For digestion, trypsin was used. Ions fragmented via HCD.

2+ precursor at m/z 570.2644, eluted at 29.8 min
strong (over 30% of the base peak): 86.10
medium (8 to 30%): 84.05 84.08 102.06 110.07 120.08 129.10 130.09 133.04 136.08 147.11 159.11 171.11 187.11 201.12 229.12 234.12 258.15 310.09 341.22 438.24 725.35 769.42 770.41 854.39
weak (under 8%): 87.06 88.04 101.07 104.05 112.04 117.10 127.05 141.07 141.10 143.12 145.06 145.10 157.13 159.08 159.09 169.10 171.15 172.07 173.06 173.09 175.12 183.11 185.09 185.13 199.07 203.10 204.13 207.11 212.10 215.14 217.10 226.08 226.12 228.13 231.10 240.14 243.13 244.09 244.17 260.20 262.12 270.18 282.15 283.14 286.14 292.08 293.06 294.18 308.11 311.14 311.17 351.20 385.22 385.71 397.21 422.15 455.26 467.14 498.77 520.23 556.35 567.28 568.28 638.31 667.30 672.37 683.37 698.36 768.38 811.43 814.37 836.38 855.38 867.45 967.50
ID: GDLESAESGFK (99%)
PTMs: none
Formula: C48H74N12O20
Measured neutral mass: 1138.514 Da
Stretches of unproven order: G1-D2
Annotation: immonium E-H2O = 84.05, immonium K-NH3 = 84.08, immonium L/I = 86.10, immonium D = 88.04, immonium E = 102.06, immonium F = 120.08, y1-H2O+ = 129.10, y1-NH3+ = 130.09, a2+ = 145.06, y1+ = 147.11, b2+ = 173.06, a3+ = 258.15, b3+ = 286.14, y2+ = 294.18, y3+ = 351.20, y4+ = 438.24, y5+ = 567.28, y6+ = 638.31, y7+ = 725.35, y8-H2O+ = 836.38, y8+ = 854.39